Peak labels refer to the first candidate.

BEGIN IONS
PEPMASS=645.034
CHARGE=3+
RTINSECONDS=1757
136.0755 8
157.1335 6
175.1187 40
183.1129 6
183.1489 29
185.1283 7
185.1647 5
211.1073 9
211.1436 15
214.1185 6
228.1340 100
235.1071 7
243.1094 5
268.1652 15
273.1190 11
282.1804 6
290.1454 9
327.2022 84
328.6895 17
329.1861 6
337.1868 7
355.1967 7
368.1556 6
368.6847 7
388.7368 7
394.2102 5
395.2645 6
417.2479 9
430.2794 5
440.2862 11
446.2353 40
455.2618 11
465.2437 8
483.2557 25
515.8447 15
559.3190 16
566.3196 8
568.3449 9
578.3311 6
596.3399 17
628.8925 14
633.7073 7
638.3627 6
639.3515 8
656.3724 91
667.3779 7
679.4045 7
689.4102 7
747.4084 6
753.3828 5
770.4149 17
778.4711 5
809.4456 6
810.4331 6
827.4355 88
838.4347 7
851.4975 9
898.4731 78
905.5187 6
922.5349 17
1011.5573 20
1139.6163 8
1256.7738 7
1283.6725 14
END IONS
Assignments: 175.1187 y1 +R, 290.1454 y2 +D, 446.2353 y4 +GV, 559.3190 y5 +L, 656.3724 y6 +P, 328.6895 y6²⁺, 770.4149 y7 +N, 827.4355 y8 +G, 898.4731 y9 +A, 1011.5573 y10 +I, 1139.6163 y12 +GA, 1283.6725 y14 +GS, 747.4084 y16²⁺ +PL, 228.1340 b2 +IN, 327.2022 b3 +V, 440.2862 b4 +L, 851.4975 b9, 922.5349 b10 +A, 273.1190 y2-NH3, 638.3627 y6-H2O, 753.3828 y7-NH3, 211.1073 b2-NH3, 639.3515 prec-NH3³⁺, 157.1335 internal AI-CO, 183.1489 internal LP-CO, 185.1283 internal AI, 211.1436 internal LP, 214.1185 internal NV, 243.1094 internal AGN, 268.1652 internal PLG, 355.1967 internal PLGS, 483.2557 internal PLGSGA
ID: INVLPLGSGAIAGNPLGVDR, probability 0.99
Elemental formula: C85H145N25O26
Theoretical neutral mass: 1932.0793 Da
Matched intensity: 77%
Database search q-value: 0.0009
Taxon: Mus musculus
Measured neutral mass: 1932.080 Da
Order not shown by the fragments: I1-N2, P5-L6, G7-S8, G17-V18

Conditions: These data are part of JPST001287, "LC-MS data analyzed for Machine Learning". Species sampled: Mus musculus. The sample: strain: C57BL/6; material: liver; health: healthy adult male; extract: tryptic and Lys-C peptides; mix: light and heavy dimethyl-labelled liver digest 1:1. The digesting enzyme was trypsin. Mass spectrometer: Q Exactive.